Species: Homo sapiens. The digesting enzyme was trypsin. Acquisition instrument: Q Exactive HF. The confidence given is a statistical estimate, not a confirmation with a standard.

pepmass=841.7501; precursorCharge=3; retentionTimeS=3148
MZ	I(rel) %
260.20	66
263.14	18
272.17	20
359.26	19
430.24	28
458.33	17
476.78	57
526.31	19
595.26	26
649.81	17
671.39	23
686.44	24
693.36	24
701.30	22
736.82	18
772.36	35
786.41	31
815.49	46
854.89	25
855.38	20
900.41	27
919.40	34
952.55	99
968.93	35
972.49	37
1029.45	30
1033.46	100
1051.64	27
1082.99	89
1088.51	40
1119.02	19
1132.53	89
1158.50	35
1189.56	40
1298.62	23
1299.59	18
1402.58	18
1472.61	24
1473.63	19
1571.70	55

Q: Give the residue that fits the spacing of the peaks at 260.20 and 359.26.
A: The observed gap, 99.06, agrees with the residue mass of valine (V), 99.07.

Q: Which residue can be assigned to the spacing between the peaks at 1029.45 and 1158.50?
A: The gap comes to 129.05. The residue that fits is glutamate (E), residue mass 129.04.

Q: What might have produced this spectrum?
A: VGDRNTEQEEGGEAVHEVEVVIK, 99%

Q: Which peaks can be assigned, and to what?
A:
y2	260.20
y3	359.26
y4	458.33
y6	686.44
y7	815.49
y8	952.55
y8++	476.78
y9++	526.31
b7	772.36
b8	900.41
b9	1029.45
b10	1158.50
b13++	701.30
b14	1472.61
b14++	736.82
b15	1571.70
b16++	854.89
b17++	919.40
b18++	968.93
b19++	1033.46
b20++	1082.99
b21++	1132.53

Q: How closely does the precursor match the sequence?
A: From the calculated m/z, 841.7489, an error of +1.4 ppm follows.